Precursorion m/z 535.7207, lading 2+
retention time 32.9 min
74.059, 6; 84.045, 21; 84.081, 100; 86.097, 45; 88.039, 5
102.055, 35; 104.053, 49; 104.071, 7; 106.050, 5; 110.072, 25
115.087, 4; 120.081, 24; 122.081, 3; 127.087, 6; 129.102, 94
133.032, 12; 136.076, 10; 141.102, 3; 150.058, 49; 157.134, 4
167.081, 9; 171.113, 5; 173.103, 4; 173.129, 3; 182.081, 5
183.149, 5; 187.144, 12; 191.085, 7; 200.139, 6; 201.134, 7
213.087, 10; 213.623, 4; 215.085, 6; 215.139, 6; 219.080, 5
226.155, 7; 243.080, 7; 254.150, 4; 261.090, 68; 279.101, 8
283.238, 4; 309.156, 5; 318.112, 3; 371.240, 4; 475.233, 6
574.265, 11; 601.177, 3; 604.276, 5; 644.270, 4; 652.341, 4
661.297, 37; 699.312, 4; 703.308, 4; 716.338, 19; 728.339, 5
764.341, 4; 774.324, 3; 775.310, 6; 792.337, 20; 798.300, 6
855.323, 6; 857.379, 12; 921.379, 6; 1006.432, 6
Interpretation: M[+15.9949]AKQEGMEM
Confidence in the match: 0.99
Close rivals: n/a
Modifications: oxidation on M1
Monoisotopic mass: 1069.4242 Da
Precursor error: +2.4 ppm
Backbone bonds with an ion: 6 of 8
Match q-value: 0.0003
Source protein: Hyaluronan mediated motility receptor (HMMR, O75330)
Precursor neutral mass: 1069.427 Da
Residues the ladder does not order: M1-A2, K3-Q4
Annotated peaks:
150.058,y1
279.101,y2
219.080,b2
475.233,b4
604.276,b5
661.297,b6
792.337,b7
921.379,b8
261.090,y2-H2O
644.270,b6-NH3
728.339,b7-CH4SO
774.324,b7-H2O
775.310,b7-NH3
857.379,b8-CH4SO
191.085,a2
764.341,a7
318.112,internal EGM
84.045,immonium E-H2O
84.081,immonium K-NH3
102.055,immonium E
104.053,immonium M

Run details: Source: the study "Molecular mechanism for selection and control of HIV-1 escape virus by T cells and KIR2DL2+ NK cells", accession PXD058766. The study's record names Homo sapiens and Human immunodeficiency virus 1. The analysis was done without digesting the sample with a protease. Measured on Q Exactive HF.